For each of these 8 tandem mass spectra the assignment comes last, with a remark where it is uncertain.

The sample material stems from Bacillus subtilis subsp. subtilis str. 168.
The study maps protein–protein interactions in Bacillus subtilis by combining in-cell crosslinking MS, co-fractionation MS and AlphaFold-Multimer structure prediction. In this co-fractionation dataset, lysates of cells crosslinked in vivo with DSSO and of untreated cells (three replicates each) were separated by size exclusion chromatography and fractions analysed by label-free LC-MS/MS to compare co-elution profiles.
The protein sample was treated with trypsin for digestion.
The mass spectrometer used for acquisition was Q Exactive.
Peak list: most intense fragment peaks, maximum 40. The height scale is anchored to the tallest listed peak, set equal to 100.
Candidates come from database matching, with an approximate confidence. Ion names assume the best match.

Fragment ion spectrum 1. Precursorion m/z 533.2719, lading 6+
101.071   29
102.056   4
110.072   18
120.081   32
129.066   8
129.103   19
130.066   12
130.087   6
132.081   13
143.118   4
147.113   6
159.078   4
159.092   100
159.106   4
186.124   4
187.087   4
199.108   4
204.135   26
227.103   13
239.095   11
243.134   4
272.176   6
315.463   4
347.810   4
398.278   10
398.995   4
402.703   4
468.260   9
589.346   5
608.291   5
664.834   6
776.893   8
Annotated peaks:
y1+ +K	147.113
y2+ +G	204.135
y10++	608.291
y11++ +I	664.834
b2+ +GA	129.066
y1-H2O+	129.103
y1-NH3+	130.087
y2-H2O+	186.124
a2+	101.071
int. PE-CO	199.108
int. PE	227.103
int. IE	243.134
int. VRPD	468.260
imm E	102.056
imm H	110.072
imm F	120.081
imm W	159.092
Suggested sequence: GAVRPDIEAFRELPEWIEEHKDMLEGK (prob. 60%)

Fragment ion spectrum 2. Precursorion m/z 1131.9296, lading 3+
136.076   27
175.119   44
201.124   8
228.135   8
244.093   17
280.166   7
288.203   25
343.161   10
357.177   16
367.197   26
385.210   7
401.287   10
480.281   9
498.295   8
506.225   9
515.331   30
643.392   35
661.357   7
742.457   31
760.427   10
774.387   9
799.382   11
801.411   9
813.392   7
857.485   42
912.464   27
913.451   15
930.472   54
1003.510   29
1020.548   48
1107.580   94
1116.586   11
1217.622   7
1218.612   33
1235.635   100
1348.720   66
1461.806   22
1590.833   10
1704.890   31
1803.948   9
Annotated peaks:
y1+ +R	175.119
y2+ +I	288.203
y3+ +L	401.287
y4+ +N	515.331
y5+ +Q	643.392
y6+ +V	742.457
y7+ +D	857.485
y8+ +Y	1020.548
y9+ +S	1107.580
y10+ +Q	1235.635
y11+ +I	1348.720
y12+ +L	1461.806
y14+ +NE	1704.890
b2+ +IS	201.124
b8+	774.387
b10+ +GV	930.472
b16+	1590.833
y10-H2O+	1217.622
y10-NH3+	1218.612
b9-H2O+	813.392
b10-H2O+	912.464
b10-NH3+	913.451
int. VQ	228.135
int. NE	244.093
int. VNE	343.161
int. NEL	357.177
int. PSIS	385.210
int. PSISI	498.295
int. YVNE	506.225
int. PSISIY	661.357
imm Y	136.076
Suggested sequence: ISVQGTGMGVPSISIYVNELIQSYDVQNLIR (prob. 99%)
Chemical formula: C150H245N39O48S | Monoisotopic mass: 3392.7650 Da | Precursor mass error: +0.6 ppm | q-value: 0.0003 | Protein match: Purine nucleoside phosphorylase DeoD-type (deoD, O34925) | Position in protein: 57-87 | Order taken from the database: I1-S2, V3-M8, G9-V10, P11-Y16, N18-E19

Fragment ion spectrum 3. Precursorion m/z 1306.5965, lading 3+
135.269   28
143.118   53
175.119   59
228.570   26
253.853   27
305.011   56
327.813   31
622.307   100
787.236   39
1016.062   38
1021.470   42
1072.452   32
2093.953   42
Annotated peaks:
y1+ +R	175.119
y4+ +FYH	622.307
y8+	1021.470
a2+	143.118
Suggested sequence: GLSTADVSPNGIM[Oxidation]SPFDESM[Oxidation]TSLNLYHNGIDFYHR (prob. 60%)

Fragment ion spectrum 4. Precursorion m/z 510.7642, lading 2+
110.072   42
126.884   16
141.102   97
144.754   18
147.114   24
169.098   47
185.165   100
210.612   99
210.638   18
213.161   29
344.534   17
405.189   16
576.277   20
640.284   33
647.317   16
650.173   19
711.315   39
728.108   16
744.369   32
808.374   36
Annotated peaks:
y1+ +K	147.114
y6+	640.284
y7+ +A	711.315
y8+ +P	808.374
b2+ +LV	213.161
y7-CH4SO+	647.317
y8-CH4SO+	744.369
a2+	185.165
Suggested sequence: LVPAGTGM[Oxidation]MK (prob. 45%) or LVPAGTGMM[Oxidation]K (prob. 45%)
Same sequence; the site is what is uncertain.
Protein match: DNA-directed RNA polymerase subunit beta' (rpoC, P37871) | Position in protein: 1170-1179

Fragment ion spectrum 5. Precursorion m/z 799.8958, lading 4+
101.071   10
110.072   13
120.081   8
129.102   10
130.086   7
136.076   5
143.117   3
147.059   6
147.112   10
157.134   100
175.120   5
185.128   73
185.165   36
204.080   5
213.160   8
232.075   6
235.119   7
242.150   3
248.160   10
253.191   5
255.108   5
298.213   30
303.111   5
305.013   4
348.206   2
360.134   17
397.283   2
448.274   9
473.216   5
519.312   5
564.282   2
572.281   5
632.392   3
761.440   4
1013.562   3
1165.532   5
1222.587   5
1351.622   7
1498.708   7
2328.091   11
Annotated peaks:
y1+ +K	147.112
y2+ +T	248.160
y4+ +SL	448.274
y5+ +A	519.312
y6+ +L	632.392
y7+ +E	761.440
y11+	1222.587
y12+ +E	1351.622
y13+ +F	1498.708
y20+	2328.091
b2+ +AI	185.128
b3+ +L	298.213
b4+ +V	397.283
y1-H2O+	129.102
y1-NH3+	130.086
a2+	157.134
int. LV-CO	185.165
int. GC[+71.0371]-CO	204.080
int. LV	213.160
int. GC[+71.0371]	232.075
int. PH	235.119
int. QL	242.150
int. C[+71.0371]Q	303.111
int. GC[+71.0371]Q	360.134
int. GC[+71.0371]QL	473.216
imm Q	101.071
imm H	110.072
imm F	120.081
Suggested sequence: AILVGC[+71.0371]QLPHITDEHFENSMEELASLTK (prob. 90%)
Protein match: GTPase HflX (hflX, P94478) | Position in protein: 11-38

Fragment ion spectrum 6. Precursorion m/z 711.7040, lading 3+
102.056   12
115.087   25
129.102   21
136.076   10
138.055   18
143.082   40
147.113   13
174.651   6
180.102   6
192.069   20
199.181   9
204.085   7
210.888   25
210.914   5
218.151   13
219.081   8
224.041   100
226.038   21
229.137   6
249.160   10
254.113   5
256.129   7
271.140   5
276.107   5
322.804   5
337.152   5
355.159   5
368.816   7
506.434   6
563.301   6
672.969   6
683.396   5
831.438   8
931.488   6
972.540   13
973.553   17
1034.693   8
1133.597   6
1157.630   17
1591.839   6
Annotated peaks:
y1+ +K	147.113
y2+ +A	218.151
y7+	831.438
y10+ +PTK	1157.630
y14+	1591.839
y17++ +NGV	931.488
b2+ +AA	143.082
y1-H2O+	129.102
b3-H2O+	254.113
a2+	115.087
int. GTP	256.129
int. NGV	271.140
imm E	102.056
imm Y	136.076
Suggested sequence: AAENGVLYGTPTKHEVTFAK (prob. 90%)
Chemical formula: C96H149N25O30 | Monoisotopic mass: 2132.0902 Da | Precursor mass error: -0.0 ppm | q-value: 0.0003 | Protein match: Glutamate-1-semialdehyde 2,1-aminomutase 2 (gsaB, P71084) | Position in protein: 80-99 | Order taken from the database: N4-V6, L7-T10, P11-K13, H14-F18

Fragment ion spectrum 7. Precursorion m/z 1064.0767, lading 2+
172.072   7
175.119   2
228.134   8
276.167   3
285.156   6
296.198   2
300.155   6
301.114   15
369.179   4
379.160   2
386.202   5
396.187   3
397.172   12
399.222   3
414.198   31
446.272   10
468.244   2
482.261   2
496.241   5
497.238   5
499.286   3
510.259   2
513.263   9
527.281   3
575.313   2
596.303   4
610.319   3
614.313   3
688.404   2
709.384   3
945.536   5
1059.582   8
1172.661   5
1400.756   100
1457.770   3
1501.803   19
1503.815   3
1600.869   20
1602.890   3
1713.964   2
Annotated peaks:
y1+ +R	175.119
y2+ +T	276.167
y4+ +GI	446.272
y5+ +E	575.313
y6+ +L	688.404
y9+ +GSI	945.536
y10+ +N	1059.582
y11+ +L	1172.661
y13+ +PM	1400.756
y14+ +T	1501.803
y15+ +V	1600.869
y16+ +I	1713.964
b2+ +IN	228.134
b3+ +G	285.156
b4+ +E	414.198
b5+ +I	527.281
b4-H2O+	396.187
b4-NH3+	397.172
b5-NH3+	510.259
b7-H2O+	709.384
a4+	386.202
a5+	499.286
int. NG	172.072
int. GEI	300.155
int. NGE	301.114
int. GEIV	399.222
Suggested sequence: INGEIVTPMLNGSILEGITR (prob. 99%)
Chemical formula: C92H159N25O30S | Monoisotopic mass: 2126.1405 Da | Precursor mass error: -0.8 ppm | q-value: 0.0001 | Protein match: Branched-chain-amino-acid aminotransferase 2 (ilvK, P39576) | Position in protein: 243-262 | Order taken from the database: I1-N2, P8-M9, G12-I14, G17-I18

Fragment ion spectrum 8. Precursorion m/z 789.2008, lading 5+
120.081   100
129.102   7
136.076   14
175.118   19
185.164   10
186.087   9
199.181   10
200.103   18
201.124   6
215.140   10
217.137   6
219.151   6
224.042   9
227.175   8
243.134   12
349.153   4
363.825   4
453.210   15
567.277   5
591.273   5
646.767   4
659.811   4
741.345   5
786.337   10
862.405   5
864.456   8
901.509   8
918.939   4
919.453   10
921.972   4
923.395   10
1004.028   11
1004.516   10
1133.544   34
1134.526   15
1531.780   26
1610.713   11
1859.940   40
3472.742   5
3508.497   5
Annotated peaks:
y1+ +R	175.118
y3+ +YD	453.210
y6+ +AFD	786.337
y7+ +H	923.395
y9+ +PL	1133.544
y9++	567.277
y11++ +GQ	659.811
y12++ +Y	741.345
y13+ +E	1610.713
y14++ +L	862.405
y15++ +L	918.939
b14+	1531.780
b17+ +ITN	1859.940
b18++ +F	1004.028
y5-H2O++	349.153
b16-H2O++	864.456
b17-NH3++	921.972
b31-NH3+	3472.742
a2+	217.137
int. NA	186.087
int. LL-CO	199.181
int. IT	215.140
int. LL	227.175
int. LE	243.134
imm F	120.081
imm Y	136.076
Suggested sequence: LMNAGIRPHNNVVDITNFVLLEYGQPLHAFDYDR (prob. 90%)
Chemical formula: C178H269N49O51S | Monoisotopic mass: 3940.9683 Da | Precursor mass error: -0.2 ppm | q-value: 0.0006 | Protein match: Phenylalanine--tRNA ligase beta subunit (pheT, P17922) | Position in protein: 246-279 | Order taken from the database: L1-D14, I15-N17, G24-Q25, P26-L27, A29-D31, Y32-D33